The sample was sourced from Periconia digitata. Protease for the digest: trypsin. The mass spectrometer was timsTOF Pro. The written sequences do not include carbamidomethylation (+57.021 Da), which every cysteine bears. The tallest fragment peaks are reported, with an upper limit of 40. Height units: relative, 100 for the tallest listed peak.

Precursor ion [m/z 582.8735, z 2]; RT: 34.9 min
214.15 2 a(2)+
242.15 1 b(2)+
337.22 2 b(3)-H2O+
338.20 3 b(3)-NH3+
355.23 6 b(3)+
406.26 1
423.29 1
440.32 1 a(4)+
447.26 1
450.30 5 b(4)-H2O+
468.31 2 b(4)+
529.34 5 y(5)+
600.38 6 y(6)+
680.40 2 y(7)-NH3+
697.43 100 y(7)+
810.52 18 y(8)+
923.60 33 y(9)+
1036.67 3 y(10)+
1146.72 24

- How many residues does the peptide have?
  11 residues long.

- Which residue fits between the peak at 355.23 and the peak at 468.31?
  The observed gap, 113.08, agrees with the residue mass of leucine or isoleucine (L/I), 113.08.

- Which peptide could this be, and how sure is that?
  QILLPAAVLAR [very strong, 99%]

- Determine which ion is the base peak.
  The peak at m/z 697.43 is assigned to y(7)+, which represents the last 7 residues (PAAVLAR), charge 1+.

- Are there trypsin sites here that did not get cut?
  No.